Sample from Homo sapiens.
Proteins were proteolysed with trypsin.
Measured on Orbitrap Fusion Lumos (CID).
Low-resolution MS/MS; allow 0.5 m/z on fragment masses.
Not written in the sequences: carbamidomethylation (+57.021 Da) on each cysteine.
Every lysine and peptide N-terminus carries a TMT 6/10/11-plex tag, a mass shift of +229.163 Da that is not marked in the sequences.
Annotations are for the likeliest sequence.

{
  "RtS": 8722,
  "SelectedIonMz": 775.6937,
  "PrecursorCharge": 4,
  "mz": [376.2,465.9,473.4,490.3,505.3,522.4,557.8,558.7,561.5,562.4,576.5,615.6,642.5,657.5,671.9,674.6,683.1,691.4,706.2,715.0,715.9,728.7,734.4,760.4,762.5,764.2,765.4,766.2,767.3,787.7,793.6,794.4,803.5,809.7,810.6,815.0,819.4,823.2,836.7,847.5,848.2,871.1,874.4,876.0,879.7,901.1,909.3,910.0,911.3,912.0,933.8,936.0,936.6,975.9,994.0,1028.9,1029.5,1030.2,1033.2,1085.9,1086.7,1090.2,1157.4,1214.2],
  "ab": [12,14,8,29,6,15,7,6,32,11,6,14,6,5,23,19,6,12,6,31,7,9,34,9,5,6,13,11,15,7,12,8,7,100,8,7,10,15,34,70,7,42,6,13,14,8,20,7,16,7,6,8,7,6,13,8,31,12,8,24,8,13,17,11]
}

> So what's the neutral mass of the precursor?
Subtract 1.00728 from the m/z and multiply the result by 4: 3098.746 Da.

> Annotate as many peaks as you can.
376.2: y1 +K, 490.3: y2 +N, 561.5: y3 +A, 674.6: y4 +L, 787.7: y5 +L, 715.0: y10(2+), 823.2: y12(2+) +TD, 879.7: y13(2+) +L, 936.0: y14(2+) +L, 994.0: y15(2+) +D, 1085.9: y17(2+) +LA, 793.6: b5, 465.9: b6(2+) +H, 522.4: b7(2+) +L, 615.6: b9(2+) +AD, 671.9: b10(2+) +L, 728.7: b11(2+) +L, 836.7: b13(2+) +TD, 691.4: b16(3+) +QRD, 734.4: b17(3+) +E, 1157.4: b18(2+) +I, 809.7: b19(3+) +L, 847.5: b20(3+) +L, 871.1: b21(3+) +A, 473.4: y2-NH3, 657.5: y4-NH3, 1029.5: y7 or y16(2+), 562.4: y3 isotope, 794.4: b5 isotope

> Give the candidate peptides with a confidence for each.
AEIIHHLADLLTDQRDEILLANK (prob. 99%)